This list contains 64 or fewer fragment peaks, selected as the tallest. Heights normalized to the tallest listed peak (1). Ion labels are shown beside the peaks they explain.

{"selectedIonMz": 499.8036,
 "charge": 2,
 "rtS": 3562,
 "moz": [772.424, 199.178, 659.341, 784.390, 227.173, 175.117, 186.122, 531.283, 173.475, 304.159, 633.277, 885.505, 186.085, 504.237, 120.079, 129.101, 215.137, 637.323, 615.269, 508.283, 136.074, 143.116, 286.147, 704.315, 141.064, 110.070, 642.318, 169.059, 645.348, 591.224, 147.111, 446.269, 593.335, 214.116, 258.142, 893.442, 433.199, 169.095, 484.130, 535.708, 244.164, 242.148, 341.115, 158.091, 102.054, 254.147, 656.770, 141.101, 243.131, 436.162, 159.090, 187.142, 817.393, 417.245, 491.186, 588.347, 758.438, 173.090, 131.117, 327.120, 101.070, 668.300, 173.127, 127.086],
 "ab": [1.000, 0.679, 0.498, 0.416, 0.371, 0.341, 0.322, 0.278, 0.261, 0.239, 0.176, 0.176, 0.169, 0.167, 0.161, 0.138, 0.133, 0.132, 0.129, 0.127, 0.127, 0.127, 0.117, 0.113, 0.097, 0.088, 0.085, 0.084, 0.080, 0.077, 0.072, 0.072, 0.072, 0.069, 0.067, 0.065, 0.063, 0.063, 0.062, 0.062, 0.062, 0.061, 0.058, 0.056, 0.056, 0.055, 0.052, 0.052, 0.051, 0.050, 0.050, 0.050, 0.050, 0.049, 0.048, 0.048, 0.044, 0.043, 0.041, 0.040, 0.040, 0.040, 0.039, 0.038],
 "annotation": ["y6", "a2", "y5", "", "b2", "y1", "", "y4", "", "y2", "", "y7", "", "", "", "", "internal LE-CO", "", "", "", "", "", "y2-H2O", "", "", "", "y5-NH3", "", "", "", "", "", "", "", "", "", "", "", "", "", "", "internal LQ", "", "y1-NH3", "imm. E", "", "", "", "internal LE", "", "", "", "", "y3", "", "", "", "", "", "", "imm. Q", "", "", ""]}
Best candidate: LLLQNLER - 0.99
Modifications: none | Precursor mass error: +0.6 ppm | Explained intensity: 48% | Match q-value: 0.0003 | Measured neutral mass: 997.593 Da

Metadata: Sample species: Labeo rohita. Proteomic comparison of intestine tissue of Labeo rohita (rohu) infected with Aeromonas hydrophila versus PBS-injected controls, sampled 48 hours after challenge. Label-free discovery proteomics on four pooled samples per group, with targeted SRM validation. Cleaved with trypsin. Which instrument and fragmentation? Orbitrap Fusion and HCD.